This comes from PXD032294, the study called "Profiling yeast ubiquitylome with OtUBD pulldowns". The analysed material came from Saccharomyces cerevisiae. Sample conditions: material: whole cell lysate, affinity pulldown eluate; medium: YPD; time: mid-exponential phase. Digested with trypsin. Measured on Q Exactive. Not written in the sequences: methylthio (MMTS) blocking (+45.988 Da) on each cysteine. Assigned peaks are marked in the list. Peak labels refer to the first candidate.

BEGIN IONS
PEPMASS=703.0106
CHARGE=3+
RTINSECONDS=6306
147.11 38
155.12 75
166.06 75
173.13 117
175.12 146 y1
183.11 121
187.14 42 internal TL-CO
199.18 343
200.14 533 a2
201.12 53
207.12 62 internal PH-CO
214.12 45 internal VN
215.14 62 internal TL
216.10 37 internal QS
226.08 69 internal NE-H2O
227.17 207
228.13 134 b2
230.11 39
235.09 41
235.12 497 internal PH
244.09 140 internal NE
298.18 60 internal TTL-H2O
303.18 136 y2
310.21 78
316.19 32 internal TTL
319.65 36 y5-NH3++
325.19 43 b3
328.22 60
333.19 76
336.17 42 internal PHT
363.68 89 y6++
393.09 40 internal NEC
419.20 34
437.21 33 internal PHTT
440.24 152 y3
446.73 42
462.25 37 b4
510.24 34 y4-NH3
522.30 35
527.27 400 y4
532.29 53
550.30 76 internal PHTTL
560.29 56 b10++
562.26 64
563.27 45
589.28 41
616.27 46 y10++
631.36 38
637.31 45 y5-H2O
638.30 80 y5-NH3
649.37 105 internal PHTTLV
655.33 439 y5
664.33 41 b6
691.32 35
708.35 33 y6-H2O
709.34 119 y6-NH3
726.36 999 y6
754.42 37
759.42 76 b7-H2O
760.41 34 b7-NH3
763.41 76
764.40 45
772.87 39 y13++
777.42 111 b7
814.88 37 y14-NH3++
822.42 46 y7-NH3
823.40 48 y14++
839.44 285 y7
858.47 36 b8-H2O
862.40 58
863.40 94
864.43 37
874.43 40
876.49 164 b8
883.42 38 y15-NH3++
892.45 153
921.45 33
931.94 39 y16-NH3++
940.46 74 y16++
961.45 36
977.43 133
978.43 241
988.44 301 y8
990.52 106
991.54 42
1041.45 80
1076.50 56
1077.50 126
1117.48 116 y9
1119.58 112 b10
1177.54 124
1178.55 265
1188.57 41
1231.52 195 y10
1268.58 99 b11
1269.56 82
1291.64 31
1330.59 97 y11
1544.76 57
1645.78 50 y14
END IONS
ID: NLPHTTLVNECIAQSHQR
Match probability: 99%
Modifications: only the fixed ones; Molecular formula: C87H143N29O28S2; Explained intensity: 65%; Bonds covered: 16 of 17; Protein: Cell division control protein 53 (CDC53, Q12018); Protein's organism: Saccharomyces cerevisiae; Residues the ladder does not order: N1-L2